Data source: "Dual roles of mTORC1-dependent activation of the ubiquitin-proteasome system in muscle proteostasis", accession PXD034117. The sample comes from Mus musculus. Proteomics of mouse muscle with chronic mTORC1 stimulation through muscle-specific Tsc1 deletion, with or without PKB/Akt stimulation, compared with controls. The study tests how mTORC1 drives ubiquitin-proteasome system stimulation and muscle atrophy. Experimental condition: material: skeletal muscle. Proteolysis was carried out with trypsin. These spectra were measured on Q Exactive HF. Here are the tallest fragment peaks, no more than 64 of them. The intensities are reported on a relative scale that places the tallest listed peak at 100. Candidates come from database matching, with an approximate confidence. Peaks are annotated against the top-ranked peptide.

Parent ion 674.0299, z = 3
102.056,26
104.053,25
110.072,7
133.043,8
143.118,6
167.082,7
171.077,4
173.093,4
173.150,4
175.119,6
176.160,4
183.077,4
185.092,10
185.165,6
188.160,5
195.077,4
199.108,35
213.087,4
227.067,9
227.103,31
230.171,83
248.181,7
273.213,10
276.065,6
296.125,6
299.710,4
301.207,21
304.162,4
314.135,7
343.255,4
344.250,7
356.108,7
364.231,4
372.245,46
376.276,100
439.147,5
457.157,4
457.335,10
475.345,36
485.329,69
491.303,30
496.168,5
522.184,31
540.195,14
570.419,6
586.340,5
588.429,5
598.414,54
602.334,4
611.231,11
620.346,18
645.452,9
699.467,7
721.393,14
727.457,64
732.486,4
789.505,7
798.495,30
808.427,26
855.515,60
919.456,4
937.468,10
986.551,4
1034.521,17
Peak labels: y1 376.276 | y2 491.303 | y3 620.346 | y4 721.393 | y5 808.427 | y6 937.468 | y7 1034.521 | b1 301.207 | b2 372.245 | b3 485.329 | b4 598.414 | b5 727.457 | b6 798.495 | b7 855.515 | b8 986.551 | y3-H2O 602.334 | y6-H2O 919.456 | a1 273.213 | a2 344.250 | a3 457.335 | a4 570.419 | PE-CO internal 199.108 | PE internal 227.103 | PES-H2O internal 296.125 | PES internal 314.135 | E immonium 102.056 | M immonium 104.053 | cleaved tag 230.171
First choice: (tmt)-AALLEAGMPESTEDK(tmt)
Estimated probability: 99%
Mods: a TMT 6/10/11-plex tag on the N-terminus and a TMT 6/10/11-plex tag on K15; Molecular formula: C81[13C]8H148N18[15N]2O30S; Theoretical neutral mass: 2019.0600 Da; Precursor mass error: +3.9 ppm; Backbone bonds with an ion: 14 of 14; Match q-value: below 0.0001